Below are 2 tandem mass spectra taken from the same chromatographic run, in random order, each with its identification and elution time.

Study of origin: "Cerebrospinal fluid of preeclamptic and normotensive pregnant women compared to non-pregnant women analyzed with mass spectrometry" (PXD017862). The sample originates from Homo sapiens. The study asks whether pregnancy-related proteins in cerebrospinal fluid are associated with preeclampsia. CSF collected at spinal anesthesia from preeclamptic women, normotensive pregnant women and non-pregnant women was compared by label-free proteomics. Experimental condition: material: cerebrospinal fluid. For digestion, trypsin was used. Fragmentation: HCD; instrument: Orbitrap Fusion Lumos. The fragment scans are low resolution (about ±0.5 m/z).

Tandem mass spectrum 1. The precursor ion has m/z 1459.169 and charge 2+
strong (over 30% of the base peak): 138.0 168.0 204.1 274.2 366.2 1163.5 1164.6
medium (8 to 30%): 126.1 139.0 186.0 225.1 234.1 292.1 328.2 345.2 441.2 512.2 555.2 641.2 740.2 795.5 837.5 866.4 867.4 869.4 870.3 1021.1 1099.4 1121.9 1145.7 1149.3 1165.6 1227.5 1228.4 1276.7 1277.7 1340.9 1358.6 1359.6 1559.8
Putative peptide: SHCIAEVENDEMPADLPSLAADFVESK (99%)
Ion assignments:
  225.1 b2
  234.1 y2
  328.2 b3
  345.2 y3-H2O
  441.2 b4
  512.2 b5
  641.2 b6
  740.2 b7
  795.5 y7
  866.4 y8
  867.4 y8 isotope
  869.4 b8
  870.3 b8 isotope
  1163.5 y11
  1164.6 y11 isotope
  1227.5 b11
  1228.4 b11 isotope
  1276.7 y12
  1277.7 y12 isotope
  1358.6 b12
  1559.8 y15
Elution time: 76.6 minutes

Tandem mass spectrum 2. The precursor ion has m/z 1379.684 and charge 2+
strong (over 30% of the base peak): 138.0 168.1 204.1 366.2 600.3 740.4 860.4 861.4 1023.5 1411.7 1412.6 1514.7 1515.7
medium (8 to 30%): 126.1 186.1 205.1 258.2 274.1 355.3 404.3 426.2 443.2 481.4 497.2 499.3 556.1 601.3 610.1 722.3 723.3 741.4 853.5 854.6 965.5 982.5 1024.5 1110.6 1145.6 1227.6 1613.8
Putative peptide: LLQEGQALEYVCPSGFYPYPVQTR (99%)
Ion assignments:
  258.2 y2-H2O
  355.3 b3
  404.3 y3
  600.3 y5
  601.3 y5 isotope
  722.3 b7-H2O
  723.3 b7-NH3
  740.4 b7
  741.4 b7 isotope
  853.5 b8
  860.4 y7
  861.4 y7 isotope
  965.5 b9-NH3
  982.5 b9
  1023.5 y8
  1024.5 y8 isotope
  1145.6 b10
  1227.6 y10 or b11-NH3
  1411.7 y12
  1412.6 y12 isotope
  1514.7 y13
  1515.7 y13 isotope
  1613.8 y14
Elution time: 71.5 minutes